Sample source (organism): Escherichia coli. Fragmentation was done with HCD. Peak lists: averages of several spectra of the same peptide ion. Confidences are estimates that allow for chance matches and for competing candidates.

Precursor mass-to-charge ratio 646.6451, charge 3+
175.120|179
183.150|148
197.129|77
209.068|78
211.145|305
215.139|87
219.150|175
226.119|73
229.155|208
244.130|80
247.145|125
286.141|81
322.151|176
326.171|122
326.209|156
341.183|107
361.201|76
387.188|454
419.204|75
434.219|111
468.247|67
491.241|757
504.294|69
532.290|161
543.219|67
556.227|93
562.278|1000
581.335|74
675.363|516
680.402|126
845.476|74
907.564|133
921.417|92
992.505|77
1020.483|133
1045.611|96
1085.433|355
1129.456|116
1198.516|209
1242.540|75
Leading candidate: VF[Nitro]MQPASEGTGIIAGGAMR (prob. 0.90)
Monoisotopic mass: 1936.9135 Da | Share of listed intensity explained: 37% | Taxon: Escherichia coli | Stretches of unproven order: V1-T10, G11-I12, G16-M18
Peak labels:
175.120|179 <y1>
183.150|148 <?>
197.129|77 <?>
209.068|78 <?>
211.145|305 <?>
215.139|87 <?>
219.150|175 <?>
226.119|73 <?>
229.155|208 <?>
244.130|80 <?>
247.145|125 <?>
286.141|81 <?>
322.151|176 <?>
326.171|122 <?>
326.209|156 <?>
341.183|107 <?>
361.201|76 <?>
387.188|454 <?>
419.204|75 <?>
434.219|111 <y4>
468.247|67 <?>
491.241|757 <y5>
504.294|69 <?>
532.290|161 <?>
543.219|67 <?>
556.227|93 <?>
562.278|1000 <y6>
581.335|74 <?>
675.363|516 <y7>
680.402|126 <?>
845.476|74 <y9>
907.564|133 <?>
921.417|92 <?>
992.505|77 <?>
1020.483|133 <?>
1045.611|96 <?>
1085.433|355 <?>
1129.456|116 <?>
1198.516|209 <?>
1242.540|75 <?>